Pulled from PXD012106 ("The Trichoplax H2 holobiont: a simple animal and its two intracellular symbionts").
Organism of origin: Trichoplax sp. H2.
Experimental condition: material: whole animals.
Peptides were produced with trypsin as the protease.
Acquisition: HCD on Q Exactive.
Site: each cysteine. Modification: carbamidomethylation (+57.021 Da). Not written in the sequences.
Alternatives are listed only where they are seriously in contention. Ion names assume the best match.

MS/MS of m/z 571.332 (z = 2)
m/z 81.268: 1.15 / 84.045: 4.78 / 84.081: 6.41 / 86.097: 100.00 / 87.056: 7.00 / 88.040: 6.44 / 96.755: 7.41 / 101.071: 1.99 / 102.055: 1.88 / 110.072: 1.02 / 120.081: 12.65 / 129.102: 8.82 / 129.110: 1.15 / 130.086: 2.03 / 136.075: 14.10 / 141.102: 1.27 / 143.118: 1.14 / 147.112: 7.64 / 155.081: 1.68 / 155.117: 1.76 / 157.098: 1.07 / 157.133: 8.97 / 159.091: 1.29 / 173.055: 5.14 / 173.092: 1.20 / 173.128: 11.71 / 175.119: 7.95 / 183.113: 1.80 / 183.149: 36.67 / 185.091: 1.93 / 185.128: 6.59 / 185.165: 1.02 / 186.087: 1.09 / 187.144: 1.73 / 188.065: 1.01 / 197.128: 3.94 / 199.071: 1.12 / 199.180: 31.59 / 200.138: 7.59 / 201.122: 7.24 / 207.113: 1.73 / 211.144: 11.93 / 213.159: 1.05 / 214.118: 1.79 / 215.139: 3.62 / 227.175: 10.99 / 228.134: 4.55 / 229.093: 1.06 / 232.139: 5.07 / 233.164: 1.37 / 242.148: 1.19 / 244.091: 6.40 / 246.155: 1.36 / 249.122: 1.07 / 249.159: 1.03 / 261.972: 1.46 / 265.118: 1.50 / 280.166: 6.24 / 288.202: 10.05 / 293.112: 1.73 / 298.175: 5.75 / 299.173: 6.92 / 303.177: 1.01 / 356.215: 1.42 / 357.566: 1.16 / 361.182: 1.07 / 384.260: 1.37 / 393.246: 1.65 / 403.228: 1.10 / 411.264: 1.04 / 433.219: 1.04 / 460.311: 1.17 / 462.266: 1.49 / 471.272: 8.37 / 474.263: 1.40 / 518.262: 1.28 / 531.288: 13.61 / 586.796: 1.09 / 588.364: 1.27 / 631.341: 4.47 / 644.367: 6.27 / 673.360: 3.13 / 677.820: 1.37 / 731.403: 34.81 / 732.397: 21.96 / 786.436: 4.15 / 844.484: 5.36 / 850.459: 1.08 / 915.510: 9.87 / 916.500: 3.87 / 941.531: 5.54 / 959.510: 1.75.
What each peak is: y1 +R at 175.119 | y2 +G at 232.139 | y3 +E at 361.182 | y4 +I at 474.263 | y5 +G at 531.288 | y6 +I at 644.367 | y7 +S at 731.403 | y8 +I at 844.484 | y9 +P at 941.531 | y9^2 at 471.272 | b2 +LS at 201.122 | b3 +P at 298.175 | b4 +I at 411.264 | y9-H2O^2 at 462.266 | b2-H2O at 183.113 | b3-H2O at 280.166 | b4-H2O at 393.246 | a2 at 173.128 | internal-SP-CO at 157.098 | internal-PI-CO at 183.149 | internal-SP at 185.091 | internal-PI at 211.144 | Imm-E-H2O at 84.045 | Imm-L/I at 86.097 | Imm-E at 102.055
Shortlist:
* LSPISIGIEGR (prob. 0.99)
Calculated mass: 1140.6503 Da
Explained intensity: 51%
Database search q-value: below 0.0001
Order not fixed by the main ion series: L1-S2